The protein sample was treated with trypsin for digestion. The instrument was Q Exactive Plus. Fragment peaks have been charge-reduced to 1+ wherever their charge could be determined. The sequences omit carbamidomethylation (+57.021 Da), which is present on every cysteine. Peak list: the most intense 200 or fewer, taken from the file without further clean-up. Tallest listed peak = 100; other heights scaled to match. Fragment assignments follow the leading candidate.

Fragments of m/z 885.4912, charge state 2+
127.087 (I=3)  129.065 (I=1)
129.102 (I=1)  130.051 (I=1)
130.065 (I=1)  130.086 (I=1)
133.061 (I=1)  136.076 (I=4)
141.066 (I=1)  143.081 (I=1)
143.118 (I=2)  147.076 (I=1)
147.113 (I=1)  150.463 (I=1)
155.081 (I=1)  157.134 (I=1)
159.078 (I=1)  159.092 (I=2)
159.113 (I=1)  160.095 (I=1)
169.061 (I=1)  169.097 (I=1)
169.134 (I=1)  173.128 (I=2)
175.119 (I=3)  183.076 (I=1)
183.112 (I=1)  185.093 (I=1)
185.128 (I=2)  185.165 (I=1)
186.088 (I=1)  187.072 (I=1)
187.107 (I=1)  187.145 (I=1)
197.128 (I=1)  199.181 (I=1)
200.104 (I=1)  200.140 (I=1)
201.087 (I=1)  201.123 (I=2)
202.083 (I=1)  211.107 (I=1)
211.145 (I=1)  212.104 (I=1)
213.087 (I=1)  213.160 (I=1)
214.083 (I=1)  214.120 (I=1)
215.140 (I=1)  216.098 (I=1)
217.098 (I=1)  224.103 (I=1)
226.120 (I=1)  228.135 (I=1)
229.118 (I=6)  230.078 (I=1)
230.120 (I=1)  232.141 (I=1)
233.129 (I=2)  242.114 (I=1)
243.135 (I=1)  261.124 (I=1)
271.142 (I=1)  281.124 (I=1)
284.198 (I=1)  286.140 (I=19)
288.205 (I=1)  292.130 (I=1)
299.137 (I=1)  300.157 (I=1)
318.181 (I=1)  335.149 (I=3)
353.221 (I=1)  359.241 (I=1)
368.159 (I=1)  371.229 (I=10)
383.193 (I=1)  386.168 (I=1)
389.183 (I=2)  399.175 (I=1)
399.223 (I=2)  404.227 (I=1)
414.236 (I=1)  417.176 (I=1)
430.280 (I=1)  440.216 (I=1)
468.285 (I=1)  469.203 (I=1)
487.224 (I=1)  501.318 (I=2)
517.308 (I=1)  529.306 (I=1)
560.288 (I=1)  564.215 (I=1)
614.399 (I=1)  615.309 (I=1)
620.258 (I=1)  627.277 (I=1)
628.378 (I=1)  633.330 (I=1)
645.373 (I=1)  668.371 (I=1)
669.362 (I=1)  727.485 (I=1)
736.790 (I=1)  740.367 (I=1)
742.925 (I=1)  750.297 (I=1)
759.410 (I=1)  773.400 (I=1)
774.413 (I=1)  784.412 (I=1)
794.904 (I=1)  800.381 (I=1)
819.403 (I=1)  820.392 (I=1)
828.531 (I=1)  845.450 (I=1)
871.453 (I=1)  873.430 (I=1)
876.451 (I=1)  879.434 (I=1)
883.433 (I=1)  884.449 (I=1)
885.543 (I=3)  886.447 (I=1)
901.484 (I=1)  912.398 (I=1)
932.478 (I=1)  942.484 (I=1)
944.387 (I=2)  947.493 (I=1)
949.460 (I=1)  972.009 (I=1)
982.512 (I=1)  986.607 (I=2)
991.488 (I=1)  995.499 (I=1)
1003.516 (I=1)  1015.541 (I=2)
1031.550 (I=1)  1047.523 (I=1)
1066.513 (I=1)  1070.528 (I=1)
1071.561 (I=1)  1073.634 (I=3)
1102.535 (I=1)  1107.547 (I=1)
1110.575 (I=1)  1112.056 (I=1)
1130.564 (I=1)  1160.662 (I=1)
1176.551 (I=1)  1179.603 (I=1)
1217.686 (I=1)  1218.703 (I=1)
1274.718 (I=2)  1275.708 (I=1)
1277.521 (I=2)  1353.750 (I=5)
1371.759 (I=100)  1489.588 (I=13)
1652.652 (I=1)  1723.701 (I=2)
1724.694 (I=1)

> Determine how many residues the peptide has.
19 residues in total.

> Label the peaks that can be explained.
1371.759 y15, 286.140 b3, 371.229 a4, 229.118 b2, 1353.750 y15-H2O, 1073.634 y11, 127.087 internal-PG-CO, 175.119 y1, 1274.718 y14, 201.123 a2, 986.607 y10, 185.128 internal-LA, 501.318 y5, 399.223 b4, 614.399 y6, 212.104 internal-PGG, 299.137 internal-PGGS, 1217.686 y13, 727.485 y7, 430.280 y4, 157.134 internal-LA-CO, 155.081 internal-PG, 1160.662 y12, 187.072 internal-EG, 288.205 y2, 359.241 y3, 300.157 internal-EGI, 828.531 y8, 742.925 y16(2+), 159.078 internal-TG, 230.120 b2 isotope, 215.140 internal-TL, 214.120 internal-AAA, 202.083 internal-GGS, 386.168 internal-PGGSS, 197.128 internal-TL-H2O, 141.066 internal-TG-H2O, 143.081 internal-AA, 187.145 internal-TL-CO, 169.061 internal-EG-H2O, 211.107 b2-H2O, 211.145 internal-IP

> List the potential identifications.
* VEGIPGGSSTGTLLAAALR, 0.99